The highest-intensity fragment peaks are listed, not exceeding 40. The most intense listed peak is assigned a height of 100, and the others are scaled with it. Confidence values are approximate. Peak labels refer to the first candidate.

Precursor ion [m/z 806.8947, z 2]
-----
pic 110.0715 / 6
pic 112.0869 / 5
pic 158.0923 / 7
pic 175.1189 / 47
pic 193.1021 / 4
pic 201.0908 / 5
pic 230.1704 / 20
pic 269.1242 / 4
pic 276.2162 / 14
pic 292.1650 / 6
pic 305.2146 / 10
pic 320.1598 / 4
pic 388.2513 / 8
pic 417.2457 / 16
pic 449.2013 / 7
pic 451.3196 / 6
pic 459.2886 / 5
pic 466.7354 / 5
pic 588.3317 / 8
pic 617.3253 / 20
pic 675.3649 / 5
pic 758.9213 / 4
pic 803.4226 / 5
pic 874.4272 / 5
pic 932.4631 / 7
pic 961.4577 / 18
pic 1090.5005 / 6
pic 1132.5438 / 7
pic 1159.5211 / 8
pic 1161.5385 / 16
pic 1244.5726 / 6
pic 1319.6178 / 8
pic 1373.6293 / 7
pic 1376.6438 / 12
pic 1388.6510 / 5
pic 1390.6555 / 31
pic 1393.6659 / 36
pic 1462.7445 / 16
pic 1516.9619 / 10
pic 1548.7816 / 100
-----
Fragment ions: 175.1189 y1+, 417.2457 y3+, 617.3253 y5+, 874.4272 y7+, 961.4577 y8+, 1090.5005 y9+, 1161.5385 y10+, 158.0923 y1-NH3+, 459.2886 b2-CH4SO+, 588.3317 b3-CH4SO+, 675.3649 b4-CH4SO+, 803.4226 b5-CH4SO+, 932.4631 b6-CH4SO+, 1132.5438 b8-CH4SO+, 112.0869 imm(R-NH3), 305.2146 whole tag
Interpretation: [TMTpro]-M[Oxidation]AESQEAELER (high, 99%)
Error: +0.8 ppm; Share of listed intensity explained: 36%; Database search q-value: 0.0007; Taxon: Homo sapiens; Measured neutral mass: 1611.775 Da

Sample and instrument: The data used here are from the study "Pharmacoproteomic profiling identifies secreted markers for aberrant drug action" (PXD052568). The origin of the sample is Homo sapiens. Experimental condition: strain: HepaRG. The protease used was trypsin.